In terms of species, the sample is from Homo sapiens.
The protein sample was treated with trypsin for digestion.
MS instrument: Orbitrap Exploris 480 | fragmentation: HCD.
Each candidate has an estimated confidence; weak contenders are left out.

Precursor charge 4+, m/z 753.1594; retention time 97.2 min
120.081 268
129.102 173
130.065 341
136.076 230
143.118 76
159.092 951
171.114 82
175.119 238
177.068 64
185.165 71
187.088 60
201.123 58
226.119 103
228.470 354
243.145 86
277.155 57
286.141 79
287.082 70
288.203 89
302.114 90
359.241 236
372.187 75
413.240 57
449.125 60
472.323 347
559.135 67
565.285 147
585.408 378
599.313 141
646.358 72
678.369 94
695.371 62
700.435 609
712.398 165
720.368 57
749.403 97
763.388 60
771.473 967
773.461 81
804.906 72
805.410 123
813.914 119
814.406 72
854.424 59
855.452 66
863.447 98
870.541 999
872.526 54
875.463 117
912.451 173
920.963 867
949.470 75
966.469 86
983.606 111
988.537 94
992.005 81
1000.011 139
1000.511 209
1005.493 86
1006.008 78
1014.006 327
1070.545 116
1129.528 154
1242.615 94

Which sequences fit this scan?
NKENIIYLANHQSTVDWIVADILAIR - 0.99

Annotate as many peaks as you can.
immonium Y 136.076; internal-VA-CO 143.118; immonium W 159.092; internal-VA 171.114; y1 175.119; internal-TV 201.123; b2-NH3 226.119; b2 243.145; internal-IY 277.155; internal-VAD 286.141; y2 288.203; internal-DW 302.114; y3 359.241; b3 372.187; internal-ADIL 413.240; y4 472.323; y5 585.408; b5 599.313; b6-NH3 695.371; y6 700.435; b6 712.398; b13 2+ 763.388; y7 771.473; b14-H2O 2+ 804.906; b14-H2O 2+ iso1 805.410; b14 2+ 813.914; b15 2+ 863.447; y8 870.541; b7 875.463; b16-NH3 2+ 912.451; b16 2+ 920.963; b8 988.537; b17-NH3 2+ 1005.493; b17 2+ 1014.006; b18 2+ 1070.545

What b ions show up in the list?
b2, b3, b5, b6, b7, b8, b13, b14, b15, b16, b17 and b18.

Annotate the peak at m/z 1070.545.
The m/z 1070.545 peak is b18 2+, meaning the first 18 residues (NKENIIYLANHQSTVDWI), charge 2+.

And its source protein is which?
1-acyl-sn-glycerol-3-phosphate acyltransferase epsilon (AGPAT5, Q9NUQ2), residues 83 to 108.

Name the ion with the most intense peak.
m/z 870.541: y8, the last 8 residues (VADILAIR), charge 1+.